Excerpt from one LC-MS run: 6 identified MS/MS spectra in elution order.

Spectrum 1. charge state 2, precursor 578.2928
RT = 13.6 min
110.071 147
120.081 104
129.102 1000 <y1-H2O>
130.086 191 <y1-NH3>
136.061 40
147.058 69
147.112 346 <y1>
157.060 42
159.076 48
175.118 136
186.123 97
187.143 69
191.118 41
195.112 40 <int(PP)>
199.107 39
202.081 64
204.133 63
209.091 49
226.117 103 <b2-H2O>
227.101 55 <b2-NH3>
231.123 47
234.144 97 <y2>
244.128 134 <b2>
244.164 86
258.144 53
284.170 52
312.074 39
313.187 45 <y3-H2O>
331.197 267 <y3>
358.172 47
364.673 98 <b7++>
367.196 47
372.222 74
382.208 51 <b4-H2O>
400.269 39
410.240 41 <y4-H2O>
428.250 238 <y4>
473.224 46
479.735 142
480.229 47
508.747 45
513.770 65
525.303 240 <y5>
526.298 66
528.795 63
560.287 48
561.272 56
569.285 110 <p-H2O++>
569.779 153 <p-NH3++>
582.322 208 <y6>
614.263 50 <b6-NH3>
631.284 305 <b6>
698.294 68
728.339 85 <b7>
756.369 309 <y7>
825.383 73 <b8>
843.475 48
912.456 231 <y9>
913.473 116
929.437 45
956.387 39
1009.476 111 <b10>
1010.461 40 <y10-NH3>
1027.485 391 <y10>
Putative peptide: KDGVC[+71.0371]GPPPSK
Chance of being right: 90%
Precursor neutral mass: 1154.571 Da

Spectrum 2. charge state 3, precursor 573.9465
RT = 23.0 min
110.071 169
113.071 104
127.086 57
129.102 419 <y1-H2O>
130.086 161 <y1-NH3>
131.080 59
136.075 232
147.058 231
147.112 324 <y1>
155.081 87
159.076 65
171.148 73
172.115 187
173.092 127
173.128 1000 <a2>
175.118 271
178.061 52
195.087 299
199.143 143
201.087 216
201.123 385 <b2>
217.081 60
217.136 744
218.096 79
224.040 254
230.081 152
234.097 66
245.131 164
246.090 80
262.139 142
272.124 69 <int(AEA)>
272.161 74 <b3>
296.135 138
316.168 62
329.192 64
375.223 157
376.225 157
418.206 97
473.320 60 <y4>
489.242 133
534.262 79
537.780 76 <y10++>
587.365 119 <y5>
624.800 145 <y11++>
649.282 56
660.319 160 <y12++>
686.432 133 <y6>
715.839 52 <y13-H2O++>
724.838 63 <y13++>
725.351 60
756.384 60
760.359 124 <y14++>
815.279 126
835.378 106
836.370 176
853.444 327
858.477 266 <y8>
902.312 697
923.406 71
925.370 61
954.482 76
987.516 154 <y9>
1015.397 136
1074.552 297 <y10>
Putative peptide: SLAEAC[+71.0371]SEGDVNAVRK
Chance of being right: 90%
Precursor neutral mass: 1718.818 Da

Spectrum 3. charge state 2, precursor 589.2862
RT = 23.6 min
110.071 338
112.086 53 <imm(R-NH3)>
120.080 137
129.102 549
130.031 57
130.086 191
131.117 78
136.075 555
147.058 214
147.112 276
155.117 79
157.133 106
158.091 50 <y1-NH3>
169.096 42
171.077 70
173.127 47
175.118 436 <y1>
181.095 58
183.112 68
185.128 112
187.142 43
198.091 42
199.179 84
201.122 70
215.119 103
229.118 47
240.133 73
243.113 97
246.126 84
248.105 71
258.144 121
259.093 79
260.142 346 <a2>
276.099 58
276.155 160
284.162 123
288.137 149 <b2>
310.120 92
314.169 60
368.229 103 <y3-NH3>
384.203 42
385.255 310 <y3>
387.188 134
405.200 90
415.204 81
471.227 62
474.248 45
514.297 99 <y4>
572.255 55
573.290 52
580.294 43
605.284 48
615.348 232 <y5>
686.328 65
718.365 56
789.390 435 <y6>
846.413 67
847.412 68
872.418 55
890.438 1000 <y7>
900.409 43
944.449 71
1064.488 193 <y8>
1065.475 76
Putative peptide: LC[+71.0371]TC[+71.0371]TEPIR
Chance of being right: 90%
Precursor neutral mass: 1176.558 Da

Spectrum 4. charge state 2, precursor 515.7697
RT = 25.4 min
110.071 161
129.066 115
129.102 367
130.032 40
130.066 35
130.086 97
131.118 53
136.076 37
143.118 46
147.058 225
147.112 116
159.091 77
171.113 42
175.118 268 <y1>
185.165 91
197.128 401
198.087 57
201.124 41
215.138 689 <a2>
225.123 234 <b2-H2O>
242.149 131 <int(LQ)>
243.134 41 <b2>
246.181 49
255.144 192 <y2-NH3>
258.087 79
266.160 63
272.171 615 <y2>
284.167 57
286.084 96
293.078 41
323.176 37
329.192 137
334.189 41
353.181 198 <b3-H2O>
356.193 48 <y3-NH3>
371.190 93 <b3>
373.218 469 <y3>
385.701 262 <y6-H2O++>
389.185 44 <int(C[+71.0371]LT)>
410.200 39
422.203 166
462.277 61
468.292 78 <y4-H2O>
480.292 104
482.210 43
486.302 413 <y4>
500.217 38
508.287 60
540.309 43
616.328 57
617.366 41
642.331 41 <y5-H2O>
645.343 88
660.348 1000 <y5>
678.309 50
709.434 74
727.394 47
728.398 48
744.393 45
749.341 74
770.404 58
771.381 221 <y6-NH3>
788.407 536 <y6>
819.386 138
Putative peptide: ELQC[+71.0371]LTPR
Chance of being right: 90%
Precursor neutral mass: 1029.525 Da

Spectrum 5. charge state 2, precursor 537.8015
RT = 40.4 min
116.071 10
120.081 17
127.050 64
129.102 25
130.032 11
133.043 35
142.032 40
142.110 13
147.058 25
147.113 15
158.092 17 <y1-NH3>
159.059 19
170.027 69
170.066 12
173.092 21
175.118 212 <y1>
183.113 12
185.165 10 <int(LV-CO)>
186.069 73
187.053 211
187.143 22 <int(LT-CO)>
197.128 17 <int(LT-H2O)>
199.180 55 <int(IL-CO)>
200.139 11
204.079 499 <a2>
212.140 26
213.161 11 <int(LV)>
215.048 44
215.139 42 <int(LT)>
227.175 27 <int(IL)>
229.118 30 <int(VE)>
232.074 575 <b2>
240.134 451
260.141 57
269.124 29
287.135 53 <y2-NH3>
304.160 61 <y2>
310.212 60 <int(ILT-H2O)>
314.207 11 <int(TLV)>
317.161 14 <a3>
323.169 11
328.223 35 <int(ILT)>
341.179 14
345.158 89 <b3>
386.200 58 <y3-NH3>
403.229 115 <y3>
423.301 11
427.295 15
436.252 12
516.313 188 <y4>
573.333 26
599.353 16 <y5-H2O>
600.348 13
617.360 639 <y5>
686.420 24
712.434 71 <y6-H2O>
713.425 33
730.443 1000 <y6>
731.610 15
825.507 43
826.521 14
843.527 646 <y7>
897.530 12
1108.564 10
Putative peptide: GC[+71.0371]ILTLVER
Chance of being right: 90%
Precursor neutral mass: 1073.588 Da

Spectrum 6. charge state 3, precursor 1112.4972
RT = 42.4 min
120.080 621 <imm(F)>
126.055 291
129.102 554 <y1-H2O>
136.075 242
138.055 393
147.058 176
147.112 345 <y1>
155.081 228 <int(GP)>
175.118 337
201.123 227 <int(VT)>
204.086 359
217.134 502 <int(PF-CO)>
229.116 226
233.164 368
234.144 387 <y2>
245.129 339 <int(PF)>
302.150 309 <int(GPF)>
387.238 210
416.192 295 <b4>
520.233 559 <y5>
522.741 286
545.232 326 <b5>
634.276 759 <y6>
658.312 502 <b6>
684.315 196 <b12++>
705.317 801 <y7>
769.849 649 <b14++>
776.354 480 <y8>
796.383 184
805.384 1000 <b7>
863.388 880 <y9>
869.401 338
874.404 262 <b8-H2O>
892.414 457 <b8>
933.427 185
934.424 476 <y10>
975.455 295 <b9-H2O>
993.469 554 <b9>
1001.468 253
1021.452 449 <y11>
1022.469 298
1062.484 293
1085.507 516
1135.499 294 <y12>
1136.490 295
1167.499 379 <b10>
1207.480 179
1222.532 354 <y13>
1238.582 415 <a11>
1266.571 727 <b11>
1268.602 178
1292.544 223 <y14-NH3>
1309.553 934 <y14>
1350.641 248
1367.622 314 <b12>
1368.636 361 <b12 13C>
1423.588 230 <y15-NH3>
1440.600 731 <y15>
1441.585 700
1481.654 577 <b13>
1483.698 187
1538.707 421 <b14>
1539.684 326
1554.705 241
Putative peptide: RGSDELFSTC[+71.0371]VTNGPFIMSSNSASAANGNDSK
Chance of being right: 90%
Precursor neutral mass: 3334.470 Da

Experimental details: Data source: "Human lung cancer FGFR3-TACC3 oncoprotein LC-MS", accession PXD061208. Sample origin: Homo sapiens. Recorded for this sample: strain: A549; material: cell lysate immunoprecipitate; genotype: FGFR3 overexpression; extract: anti-FLAG immunoprecipitation. The protease here was trypsin. Which instrument and fragmentation? Orbitrap Exploris 480 and HCD.